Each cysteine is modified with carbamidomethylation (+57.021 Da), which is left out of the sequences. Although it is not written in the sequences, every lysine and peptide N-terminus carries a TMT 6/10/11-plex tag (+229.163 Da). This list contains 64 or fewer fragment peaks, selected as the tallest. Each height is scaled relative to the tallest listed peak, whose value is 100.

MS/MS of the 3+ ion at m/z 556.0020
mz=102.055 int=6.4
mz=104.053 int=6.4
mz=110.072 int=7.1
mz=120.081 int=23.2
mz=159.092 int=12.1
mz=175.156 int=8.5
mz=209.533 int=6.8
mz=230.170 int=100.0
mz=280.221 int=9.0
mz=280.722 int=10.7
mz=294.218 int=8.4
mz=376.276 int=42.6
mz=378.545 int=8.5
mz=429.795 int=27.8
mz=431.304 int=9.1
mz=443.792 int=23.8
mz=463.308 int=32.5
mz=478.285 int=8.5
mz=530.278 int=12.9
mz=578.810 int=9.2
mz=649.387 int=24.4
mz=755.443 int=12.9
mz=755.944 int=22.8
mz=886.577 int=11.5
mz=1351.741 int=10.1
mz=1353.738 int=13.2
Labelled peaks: 376.28 y1, 463.31 y2, 649.39 y3, 294.22 b1^2, 886.58 b4, 443.79 b4^2, 102.06 immonium E, 104.05 immonium M, 159.09 immonium W, 230.17 intact tag
Interpretation: KLGEMWSK
Match confidence: 99%
Alternatives: none in contention
PTMs: only the fixed ones | Precursor mass error: -3.0 ppm | Share of listed intensity explained: 57% | Bonds covered: 5 of 7 | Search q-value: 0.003 | Protein: High mobility group protein B2 (hmgb2a, A0A8M1N808) | Location: 128-135 | Taxon: Danio rerio | Observed mass: 1664.984 Da

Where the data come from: This sample is of Danio rerio origin. Conditions of this sample: material: liver; time: 21 days exposure. The proteins underwent trypsin digestion. Instrument of acquisition: Q Exactive.